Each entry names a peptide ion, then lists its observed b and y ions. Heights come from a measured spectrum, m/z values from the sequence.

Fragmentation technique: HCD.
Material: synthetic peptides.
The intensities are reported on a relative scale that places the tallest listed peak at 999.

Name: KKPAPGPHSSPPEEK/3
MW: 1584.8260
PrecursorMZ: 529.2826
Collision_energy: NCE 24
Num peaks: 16
129.102 180 b2++
147.113 20 y1
257.197 130 b2
276.155 60 y2
407.240 30 b8++
450.756 10 b9++
494.272 10 b10++
581.280 200 y11++
599.304 20 y5
616.799 20 y12++
655.846 120 b13++
665.325 999 y13++
686.336 20 y6
720.367 40 b14++
729.373 180 y14++
773.368 30 y7

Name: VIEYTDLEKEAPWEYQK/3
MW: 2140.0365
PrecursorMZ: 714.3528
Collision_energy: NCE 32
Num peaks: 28
147.113 170 y1
213.160 829 b2
275.171 190 y2
284.142 90 y4++
342.202 160 b3
425.708 90 y6++
438.235 440 y3
505.266 10 b4
567.277 210 y4
589.796 60 y9++
654.317 20 y10++
710.859 120 y11++
753.357 120 y5
768.372 170 y12++
818.896 270 y13++
850.409 879 y6
852.412 80 b14++
900.428 440 y14++
921.446 360 y7
964.949 999 y15++
1021.491 190 y16++
1050.489 340 y8
1178.584 290 y9
1291.642 50 b11
1307.627 170 y10
1420.711 70 y11
1535.738 50 y12
1636.785 20 y13

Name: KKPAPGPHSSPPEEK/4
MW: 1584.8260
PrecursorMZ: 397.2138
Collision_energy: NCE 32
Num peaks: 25
129.102 999 b2++
147.113 410 y1
251.629 70 y4++
257.197 210 b2
261.674 50 b5++
271.829 40 b8+++
276.155 579 y2
300.155 300 y5++
329.851 60 b10+++
387.187 490 y7++
405.198 150 y3
407.240 70 b8++
425.287 80 b4
450.756 60 b9++
455.717 120 y8++
494.272 240 b10++
502.251 959 y4
504.243 100 y9++
532.754 190 y10++
579.361 50 b6
581.280 340 y11++
599.304 659 y5
686.336 140 y6
773.368 130 y7
910.427 50 y8